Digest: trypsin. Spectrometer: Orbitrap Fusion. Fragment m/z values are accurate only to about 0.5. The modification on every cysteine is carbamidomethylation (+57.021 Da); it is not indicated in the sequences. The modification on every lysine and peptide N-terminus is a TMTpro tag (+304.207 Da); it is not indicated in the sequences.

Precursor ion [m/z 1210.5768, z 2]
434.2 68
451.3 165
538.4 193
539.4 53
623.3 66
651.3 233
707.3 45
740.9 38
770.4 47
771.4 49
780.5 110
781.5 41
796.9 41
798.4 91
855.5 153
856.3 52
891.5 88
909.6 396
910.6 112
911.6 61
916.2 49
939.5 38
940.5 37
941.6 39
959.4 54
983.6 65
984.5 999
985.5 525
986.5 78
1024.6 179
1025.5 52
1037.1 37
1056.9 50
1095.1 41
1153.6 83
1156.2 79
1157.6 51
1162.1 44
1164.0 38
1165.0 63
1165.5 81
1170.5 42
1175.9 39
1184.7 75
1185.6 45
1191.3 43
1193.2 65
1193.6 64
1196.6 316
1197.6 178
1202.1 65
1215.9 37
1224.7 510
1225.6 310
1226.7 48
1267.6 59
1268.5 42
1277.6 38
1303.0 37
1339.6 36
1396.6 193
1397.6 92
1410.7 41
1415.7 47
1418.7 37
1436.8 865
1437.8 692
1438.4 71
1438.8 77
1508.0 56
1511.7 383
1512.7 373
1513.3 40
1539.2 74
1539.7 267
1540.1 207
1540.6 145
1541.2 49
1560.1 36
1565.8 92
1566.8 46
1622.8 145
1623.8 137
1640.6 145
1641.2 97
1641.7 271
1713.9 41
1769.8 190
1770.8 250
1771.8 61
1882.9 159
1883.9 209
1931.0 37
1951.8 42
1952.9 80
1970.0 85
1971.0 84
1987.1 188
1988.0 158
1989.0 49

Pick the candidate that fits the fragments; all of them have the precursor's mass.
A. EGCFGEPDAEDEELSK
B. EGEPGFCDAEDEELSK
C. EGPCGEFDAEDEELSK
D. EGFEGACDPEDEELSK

Select A (EGCFGEPDAEDEELSK).

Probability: 0.99
Explained peaks: {"y1": 451.3, "y2": 538.4, "y4": 780.5, "y5": 909.6, "y6": 1024.6, "y7": 1153.6, "y8": 1224.7, "y10": 1436.8, "y11": 1565.8, "y12": 1622.8, "y15": 1987.1, "b3": 651.3, "b4": 798.4, "b5": 855.5, "b6": 984.5, "b8": 1196.6, "b9": 1267.6, "b10": 1396.6, "b11": 1511.7, "b12": 1640.6, "b14": 1882.9, "y5-H2O": 891.5, "y10-H2O": 1418.7, "b15-H2O": 1951.8, "a3": 623.3, "a4": 770.4, "b13 or y13": 1769.8, "b15 or y15-NH3": 1970.0, "y2 13C": 539.4, "y4 13C": 781.5, "b5 13C": 856.3, "y5 13C": 910.6, "b6 13C": 985.5, "y6 13C": 1025.5, "b8 13C": 1197.6, "y8 13C": 1225.6, "b9 13C": 1268.5, "b10 13C": 1397.6, "y10 13C": 1437.8, "b11 13C": 1512.7, "y11 13C": 1566.8, "y12 13C": 1623.8, "b14 13C": 1883.9, "y15 13C": 1988.0}